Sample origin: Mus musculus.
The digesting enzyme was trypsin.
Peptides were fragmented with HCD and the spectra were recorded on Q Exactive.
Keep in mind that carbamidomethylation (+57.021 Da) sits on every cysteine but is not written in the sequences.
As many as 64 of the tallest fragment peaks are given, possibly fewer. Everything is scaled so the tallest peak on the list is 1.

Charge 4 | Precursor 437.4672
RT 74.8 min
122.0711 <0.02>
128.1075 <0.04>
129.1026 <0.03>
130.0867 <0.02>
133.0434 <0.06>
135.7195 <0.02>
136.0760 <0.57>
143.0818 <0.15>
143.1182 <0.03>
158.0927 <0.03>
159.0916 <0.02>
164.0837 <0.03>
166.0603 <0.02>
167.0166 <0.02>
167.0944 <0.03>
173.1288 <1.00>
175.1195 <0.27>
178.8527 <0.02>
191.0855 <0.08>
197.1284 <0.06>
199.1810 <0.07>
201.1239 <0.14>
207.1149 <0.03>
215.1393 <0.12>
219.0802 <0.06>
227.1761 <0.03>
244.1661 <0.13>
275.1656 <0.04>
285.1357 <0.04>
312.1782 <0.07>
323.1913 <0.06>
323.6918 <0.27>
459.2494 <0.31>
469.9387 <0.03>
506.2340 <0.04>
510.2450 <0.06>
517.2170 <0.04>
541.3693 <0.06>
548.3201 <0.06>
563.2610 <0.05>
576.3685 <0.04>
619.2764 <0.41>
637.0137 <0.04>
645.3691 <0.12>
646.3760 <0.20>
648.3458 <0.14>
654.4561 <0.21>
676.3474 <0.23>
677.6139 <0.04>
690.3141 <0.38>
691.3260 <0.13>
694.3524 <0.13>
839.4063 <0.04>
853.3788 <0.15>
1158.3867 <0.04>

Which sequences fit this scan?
{"SLELGHSGLYACFHR": 0.99}

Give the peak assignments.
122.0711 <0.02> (n/a)
128.1075 <0.04> (n/a)
129.1026 <0.03> (n/a)
130.0867 <0.02> (n/a)
133.0434 <0.06> (imm C(cam))
135.7195 <0.02> (n/a)
136.0760 <0.57> (imm Y)
143.0818 <0.15> (n/a)
143.1182 <0.03> (n/a)
158.0927 <0.03> (y1-17)
159.0916 <0.02> (n/a)
164.0837 <0.03> (n/a)
166.0603 <0.02> (n/a)
167.0166 <0.02> (n/a)
167.0944 <0.03> (n/a)
173.1288 <1.00> (a2)
175.1195 <0.27> (y1)
178.8527 <0.02> (n/a)
191.0855 <0.08> (n/a)
197.1284 <0.06> (n/a)
199.1810 <0.07> (n/a)
201.1239 <0.14> (b2)
207.1149 <0.03> (n/a)
215.1393 <0.12> (n/a)
219.0802 <0.06> (n/a)
227.1761 <0.03> (n/a)
244.1661 <0.13> (n/a)
275.1656 <0.04> (n/a)
285.1357 <0.04> (FH internal)
312.1782 <0.07> (y2)
323.1913 <0.06> (n/a)
323.6918 <0.27> (n/a)
459.2494 <0.31> (y3)
469.9387 <0.03> (n/a)
506.2340 <0.04> (n/a)
510.2450 <0.06> (n/a)
517.2170 <0.04> (n/a)
541.3693 <0.06> (n/a)
548.3201 <0.06> (n/a)
563.2610 <0.05> (n/a)
576.3685 <0.04> (n/a)
619.2764 <0.41> (y4)
637.0137 <0.04> (n/a)
645.3691 <0.12> (n/a)
646.3760 <0.20> (n/a)
648.3458 <0.14> (n/a)
654.4561 <0.21> (n/a)
676.3474 <0.23> (n/a)
677.6139 <0.04> (n/a)
690.3141 <0.38> (y5)
691.3260 <0.13> (n/a)
694.3524 <0.13> (n/a)
839.4063 <0.04> (n/a)
853.3788 <0.15> (y6)
1158.3867 <0.04> (n/a)

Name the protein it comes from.
Ciliary neurotrophic factor receptor subunit alpha (Cntfr, O88507), residues 78 to 92.